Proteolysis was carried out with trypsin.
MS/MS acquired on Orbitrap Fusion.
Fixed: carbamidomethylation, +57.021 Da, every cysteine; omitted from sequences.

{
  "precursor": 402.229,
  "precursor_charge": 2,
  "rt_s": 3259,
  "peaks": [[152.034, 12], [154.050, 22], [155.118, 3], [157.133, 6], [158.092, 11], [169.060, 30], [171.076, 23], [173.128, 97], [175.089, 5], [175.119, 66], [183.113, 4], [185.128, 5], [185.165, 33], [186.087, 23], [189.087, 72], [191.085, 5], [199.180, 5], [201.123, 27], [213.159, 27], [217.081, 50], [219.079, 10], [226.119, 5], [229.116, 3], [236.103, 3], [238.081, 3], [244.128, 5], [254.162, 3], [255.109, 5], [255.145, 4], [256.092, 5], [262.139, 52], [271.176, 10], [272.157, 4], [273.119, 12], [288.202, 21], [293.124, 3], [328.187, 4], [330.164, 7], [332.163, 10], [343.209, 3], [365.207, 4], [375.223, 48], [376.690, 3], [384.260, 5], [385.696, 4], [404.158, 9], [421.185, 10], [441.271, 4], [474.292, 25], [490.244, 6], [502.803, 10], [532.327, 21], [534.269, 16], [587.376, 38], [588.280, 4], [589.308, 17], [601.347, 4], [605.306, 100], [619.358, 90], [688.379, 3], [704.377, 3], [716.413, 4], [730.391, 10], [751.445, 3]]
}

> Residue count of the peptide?
7 residues long.

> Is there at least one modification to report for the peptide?
Nope.

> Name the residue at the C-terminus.
Lysine (K).

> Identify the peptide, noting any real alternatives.
SELVLDK (secure)

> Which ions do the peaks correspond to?
a2 189.087
b2 217.081
y2-H2O 244.128
y2 262.139
int(VLD) 328.187
b3 330.164
y3 375.223
int(LVLD) 441.271
y4 474.292
y5 587.376
y6 716.413
Looks chimeric with: TVALMDR/2 at m/z 403.21, with y1 175.119, b2 201.123, y3 421.185, y4 534.269, y5 605.306, y6 704.377